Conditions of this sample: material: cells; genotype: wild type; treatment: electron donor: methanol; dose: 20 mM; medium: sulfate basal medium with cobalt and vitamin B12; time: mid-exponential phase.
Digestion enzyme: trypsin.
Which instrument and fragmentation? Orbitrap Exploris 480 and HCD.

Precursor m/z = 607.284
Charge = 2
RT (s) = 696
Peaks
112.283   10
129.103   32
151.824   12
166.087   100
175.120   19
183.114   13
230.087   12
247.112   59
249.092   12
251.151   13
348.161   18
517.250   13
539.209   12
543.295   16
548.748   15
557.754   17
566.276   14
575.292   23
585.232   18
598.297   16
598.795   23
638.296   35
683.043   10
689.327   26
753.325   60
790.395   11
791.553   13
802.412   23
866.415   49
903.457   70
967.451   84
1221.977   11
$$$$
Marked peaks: {"175.120": "y1", "638.296": "y5", "753.325": "y6", "866.415": "y7", "967.451": "y8", "557.754": "y9 2+", "247.112": "b2", "348.161": "b3", "689.327": "y6-CH4SO", "802.412": "y7-CH4SO", "903.457": "y8-CH4SO", "548.748": "y9-H2O 2+", "183.114": "b2-CH4SO", "249.092": "internal M(+15.99)T"}
Peptide matches:
  VM(+15.99)TLDTM(+15.99)SQR (prob. 0.99)
Modifications: oxidation on M2 and oxidation on M7; Share of listed intensity explained: 58%; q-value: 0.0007; Neutral mass: 1212.553 Da